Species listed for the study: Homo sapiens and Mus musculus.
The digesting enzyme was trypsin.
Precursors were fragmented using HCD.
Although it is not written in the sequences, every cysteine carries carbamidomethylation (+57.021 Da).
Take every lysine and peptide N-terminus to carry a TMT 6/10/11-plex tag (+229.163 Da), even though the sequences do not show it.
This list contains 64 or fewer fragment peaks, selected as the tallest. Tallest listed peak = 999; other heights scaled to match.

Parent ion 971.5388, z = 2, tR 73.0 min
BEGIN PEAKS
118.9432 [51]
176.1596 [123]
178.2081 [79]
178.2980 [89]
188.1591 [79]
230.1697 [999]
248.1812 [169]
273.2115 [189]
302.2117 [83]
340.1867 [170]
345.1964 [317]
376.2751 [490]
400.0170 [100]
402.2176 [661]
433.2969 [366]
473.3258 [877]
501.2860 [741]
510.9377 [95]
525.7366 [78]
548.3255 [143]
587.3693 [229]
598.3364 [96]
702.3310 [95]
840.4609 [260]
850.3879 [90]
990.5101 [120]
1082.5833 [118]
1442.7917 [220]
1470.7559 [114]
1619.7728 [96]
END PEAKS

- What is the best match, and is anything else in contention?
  {"DGVPLEIECINPK": "very strong, 99%"}

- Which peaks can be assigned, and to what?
  whole tag at 230.1697; int(PLE) at 340.1867; b1 at 345.1964; y1 at 376.2751; b2 at 402.2176; y2 at 473.3258; b3 at 501.2860; y3 at 587.3693; b4 at 598.3364; b6 at 840.4609; b8 at 1082.5833